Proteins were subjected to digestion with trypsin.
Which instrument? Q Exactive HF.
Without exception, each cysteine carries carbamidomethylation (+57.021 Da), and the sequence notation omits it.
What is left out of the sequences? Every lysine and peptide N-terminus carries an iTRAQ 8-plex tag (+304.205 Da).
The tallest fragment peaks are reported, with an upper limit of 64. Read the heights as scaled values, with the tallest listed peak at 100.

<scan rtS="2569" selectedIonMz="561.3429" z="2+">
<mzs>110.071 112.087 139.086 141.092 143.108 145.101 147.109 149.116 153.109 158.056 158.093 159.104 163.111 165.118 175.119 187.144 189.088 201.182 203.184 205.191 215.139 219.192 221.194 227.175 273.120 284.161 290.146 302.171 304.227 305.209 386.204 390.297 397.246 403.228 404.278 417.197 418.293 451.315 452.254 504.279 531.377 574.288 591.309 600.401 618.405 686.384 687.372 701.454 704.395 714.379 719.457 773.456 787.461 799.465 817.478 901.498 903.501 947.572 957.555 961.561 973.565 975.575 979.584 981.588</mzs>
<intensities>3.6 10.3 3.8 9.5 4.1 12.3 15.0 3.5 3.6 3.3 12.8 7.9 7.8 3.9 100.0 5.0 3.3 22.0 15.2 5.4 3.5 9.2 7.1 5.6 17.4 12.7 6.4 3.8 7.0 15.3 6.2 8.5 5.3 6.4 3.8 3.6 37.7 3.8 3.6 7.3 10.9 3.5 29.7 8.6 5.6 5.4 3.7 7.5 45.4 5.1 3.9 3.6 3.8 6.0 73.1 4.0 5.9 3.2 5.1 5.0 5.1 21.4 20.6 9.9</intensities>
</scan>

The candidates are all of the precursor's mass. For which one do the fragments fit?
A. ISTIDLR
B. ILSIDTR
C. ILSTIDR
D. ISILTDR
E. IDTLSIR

C (ILSTIDR). Match counts for b and y ions: 6 for A, 8 for B, 11 for C, 7 for D and 4 for E.

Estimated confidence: 99%
Labelled peaks: 112.087: R-NH3 immonium | 158.093: y1-NH3 | 175.119: y1 | 187.144: internal TI-CO | 189.088: internal ST | 215.139: internal TI | 273.120: y2-NH3 | 284.161: internal LST-H2O | 290.146: y2 | 302.171: internal LST | 386.204: y3-NH3 | 390.297: a1 | 403.228: y3 | 417.197: internal STID | 418.293: b1 | 504.279: y4 | 531.377: b2 | 574.288: y5-NH3 | 591.309: y5 | 600.401: b3-H2O | 618.405: b3 | 686.384: y6-H2O | 687.372: y6-NH3 | 701.454: b4-H2O | 704.395: y6 | 719.457: b4 | 947.572: b6